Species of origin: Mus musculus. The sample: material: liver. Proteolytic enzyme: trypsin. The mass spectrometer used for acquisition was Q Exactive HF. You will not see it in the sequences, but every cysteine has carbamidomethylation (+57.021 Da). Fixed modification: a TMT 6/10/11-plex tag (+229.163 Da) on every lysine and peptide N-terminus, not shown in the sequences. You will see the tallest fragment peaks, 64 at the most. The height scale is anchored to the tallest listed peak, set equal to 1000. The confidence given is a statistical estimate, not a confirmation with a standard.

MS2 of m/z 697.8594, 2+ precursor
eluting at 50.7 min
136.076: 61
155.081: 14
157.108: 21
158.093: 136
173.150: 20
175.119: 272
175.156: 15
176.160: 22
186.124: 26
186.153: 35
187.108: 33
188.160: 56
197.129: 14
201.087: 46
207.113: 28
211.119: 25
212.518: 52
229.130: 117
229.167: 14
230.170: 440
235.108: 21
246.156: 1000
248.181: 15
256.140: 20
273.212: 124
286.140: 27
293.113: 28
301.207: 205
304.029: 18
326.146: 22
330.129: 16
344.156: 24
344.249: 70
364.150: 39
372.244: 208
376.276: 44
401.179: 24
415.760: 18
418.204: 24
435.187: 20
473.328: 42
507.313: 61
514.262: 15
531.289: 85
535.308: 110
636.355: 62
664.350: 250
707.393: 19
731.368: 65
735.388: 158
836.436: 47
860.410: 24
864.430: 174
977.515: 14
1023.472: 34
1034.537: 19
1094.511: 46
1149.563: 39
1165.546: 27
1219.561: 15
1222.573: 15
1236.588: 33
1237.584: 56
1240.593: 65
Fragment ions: 136.08 = imm. Y; 157.11 = y1-H2O; 158.09 = y1-NH3; 175.12 = y1; 201.09 = int EA; 207.11 = int AY-CO; 229.13 = y2-NH3; 230.17 = whole tag; 235.11 = int AY; 246.16 = y2; 273.21 = a1; 286.14 = int LGD; 293.11 = int YE; 301.21 = b1; 330.13 = int EAE; 344.16 = y3-NH3; 344.25 = a2; 364.15 = int AYE; 372.24 = b2; 401.18 = y4-NH3; 418.20 = y4; 435.19 = int AYEA; 507.31 = a3; 514.26 = y5-NH3; 531.29 = y5; 535.31 = b3; 636.36 = a4; 664.35 = b4; 707.39 = a5; 731.37 = y7; 735.39 = b5; 836.44 = a6; 860.41 = y8; 864.43 = b6; 977.52 = b7; 1023.47 = y9; 1034.54 = b8; 1094.51 = y10; 1149.56 = b9
ID: AAYEAELGDAR, 0.99
Modifications: only the fixed ones | Elemental formula: C57[13C]4H96N15[15N]O21 | Precursor mass error: +0.1 ppm | Cleavages seen: 10 of 10 | From protein: Prelamin-A/C (Lmna, P48678) | Protein's organism: Mus musculus | Precursor neutral mass: 1393.704 Da | Order taken from the database: none